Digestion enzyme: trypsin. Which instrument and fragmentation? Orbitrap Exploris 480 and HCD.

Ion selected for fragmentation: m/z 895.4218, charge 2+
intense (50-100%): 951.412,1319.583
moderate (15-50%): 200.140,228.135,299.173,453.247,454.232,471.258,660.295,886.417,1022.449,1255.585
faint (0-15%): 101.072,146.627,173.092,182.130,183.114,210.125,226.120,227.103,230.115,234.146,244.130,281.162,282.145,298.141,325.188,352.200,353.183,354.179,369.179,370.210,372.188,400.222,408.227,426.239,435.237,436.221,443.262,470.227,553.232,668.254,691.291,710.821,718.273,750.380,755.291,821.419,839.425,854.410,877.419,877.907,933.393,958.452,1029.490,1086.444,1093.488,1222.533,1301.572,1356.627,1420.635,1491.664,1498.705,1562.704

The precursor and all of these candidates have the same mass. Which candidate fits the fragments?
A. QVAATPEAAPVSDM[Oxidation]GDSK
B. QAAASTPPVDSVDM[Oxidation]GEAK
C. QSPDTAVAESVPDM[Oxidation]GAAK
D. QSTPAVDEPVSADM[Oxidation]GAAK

Best fit: A
Matched b and y ions stand at 19 for A, 0 for B, 0 for C and 0 for D.

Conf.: almost certain
Ions assigned: y13+ 1319.58, y9+ 951.41, y13-CH4SO+ 1255.59, a2+ 200.14, b2+ 228.14, precursor-H2O++ 886.42, y10+ 1022.45, y13++ 660.30, b5-NH3+ 454.23, b3+ 299.17, b5+ 471.26, b5-H2O+ 453.25, y14+ 1420.64, b3-NH3+ 282.15, b4+ 370.21, y11+ 1093.49, y7+ 755.29, b4-NH3+ 353.18, b4-H2O+ 352.20, y16+ 1562.70, y5+ 553.23, y15+ 1491.66, int(PEAA) 369.18, b3-H2O+ 281.16, a5+ 443.26, int(PEA) 298.14, int(AAT) 244.13, y14-CH4SO+ 1356.63, y12+ 1222.53, y10-CH4SO+ 958.45, y13-H2O+ 1301.57, b2-H2O+ 210.13, b9-H2O+ 821.42, a1+ 101.07, int(AAT-H2O) 226.12, y2+ 234.15, y11-CH4SO+ 1029.49, y14++ 710.82, int(AT) 173.09, y16-CH4SO+ 1498.71, y9-H2O+ 933.39, y7-CH4SO+ 691.29, b8-H2O+ 750.38, int(PE) 227.10, b9+ 839.43, y6+ 668.25